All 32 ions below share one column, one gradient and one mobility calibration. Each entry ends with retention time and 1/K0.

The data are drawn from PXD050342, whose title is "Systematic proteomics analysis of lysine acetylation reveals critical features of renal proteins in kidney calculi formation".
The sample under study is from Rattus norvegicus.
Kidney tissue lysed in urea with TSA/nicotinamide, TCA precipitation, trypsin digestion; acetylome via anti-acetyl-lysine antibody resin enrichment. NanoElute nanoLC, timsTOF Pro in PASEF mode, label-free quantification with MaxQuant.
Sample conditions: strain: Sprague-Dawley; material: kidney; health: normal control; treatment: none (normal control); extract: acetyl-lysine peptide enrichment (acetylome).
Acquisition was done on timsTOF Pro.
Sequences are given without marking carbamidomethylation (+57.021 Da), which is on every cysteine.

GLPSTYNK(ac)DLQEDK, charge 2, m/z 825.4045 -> 1/K0 1.063, RT 24.7 min
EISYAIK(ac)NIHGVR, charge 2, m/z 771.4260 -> 1/K0 1.088, RT 29.5 min
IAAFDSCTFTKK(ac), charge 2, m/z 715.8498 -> 1/K0 1.004, RT 32.4 min
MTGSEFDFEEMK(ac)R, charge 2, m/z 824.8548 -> 1/K0 1.041, RT 40.3 min
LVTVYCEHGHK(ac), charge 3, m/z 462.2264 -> 1/K0 0.809, RT 15.4 min
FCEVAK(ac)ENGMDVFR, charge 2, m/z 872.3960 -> 1/K0 1.108, RT 39.6 min
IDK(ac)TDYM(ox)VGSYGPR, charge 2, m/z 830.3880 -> 1/K0 1.070, RT 27.5 min
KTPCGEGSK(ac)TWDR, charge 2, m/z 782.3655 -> 1/K0 1.029, RT 11.0 min
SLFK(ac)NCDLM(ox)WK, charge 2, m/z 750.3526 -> 1/K0 1.032, RT 43.5 min
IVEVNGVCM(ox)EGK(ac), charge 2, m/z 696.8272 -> 1/K0 0.977, RT 25.8 min
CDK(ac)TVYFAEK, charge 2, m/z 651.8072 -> 1/K0 0.960, RT 26.3 min
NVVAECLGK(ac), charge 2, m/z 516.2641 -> 1/K0 0.857, RT 29.5 min
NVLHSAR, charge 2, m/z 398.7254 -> 1/K0 0.793, RT 7.0 min
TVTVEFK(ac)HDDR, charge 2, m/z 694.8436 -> 1/K0 1.026, RT 19.5 min
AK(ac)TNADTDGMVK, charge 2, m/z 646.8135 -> 1/K0 0.949, RT 11.6 min
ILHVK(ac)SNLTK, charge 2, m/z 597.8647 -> 1/K0 0.944, RT 18.2 min
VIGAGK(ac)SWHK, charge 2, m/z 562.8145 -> 1/K0 0.933, RT 15.0 min
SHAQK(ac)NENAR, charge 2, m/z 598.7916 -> 1/K0 0.898, RT 4.9 min
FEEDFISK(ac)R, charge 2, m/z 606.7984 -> 1/K0 0.927, RT 32.4 min
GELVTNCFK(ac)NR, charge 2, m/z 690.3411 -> 1/K0 0.993, RT 25.8 min
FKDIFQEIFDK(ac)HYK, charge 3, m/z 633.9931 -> 1/K0 0.923, RT 50.2 min
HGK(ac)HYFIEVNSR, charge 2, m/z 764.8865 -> 1/K0 1.057, RT 19.3 min
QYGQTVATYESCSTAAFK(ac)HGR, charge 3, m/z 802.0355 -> 1/K0 1.048, RT 27.8 min
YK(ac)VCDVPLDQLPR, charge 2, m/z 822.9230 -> 1/K0 1.080, RT 41.2 min
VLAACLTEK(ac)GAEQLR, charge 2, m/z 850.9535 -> 1/K0 1.094, RT 36.4 min
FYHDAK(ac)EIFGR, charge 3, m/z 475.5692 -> 1/K0 0.835, RT 32.0 min
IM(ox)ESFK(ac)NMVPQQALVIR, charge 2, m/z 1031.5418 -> 1/K0 1.220, RT 50.0 min
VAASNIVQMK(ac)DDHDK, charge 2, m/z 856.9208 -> 1/K0 1.116, RT 23.1 min
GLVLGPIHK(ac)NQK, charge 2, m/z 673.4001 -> 1/K0 1.038, RT 26.4 min
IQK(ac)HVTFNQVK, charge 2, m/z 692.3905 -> 1/K0 1.014, RT 18.6 min
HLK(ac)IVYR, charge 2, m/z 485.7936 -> 1/K0 0.868, RT 18.2 min
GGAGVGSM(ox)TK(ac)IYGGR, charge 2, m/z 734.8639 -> 1/K0 1.019, RT 18.5 min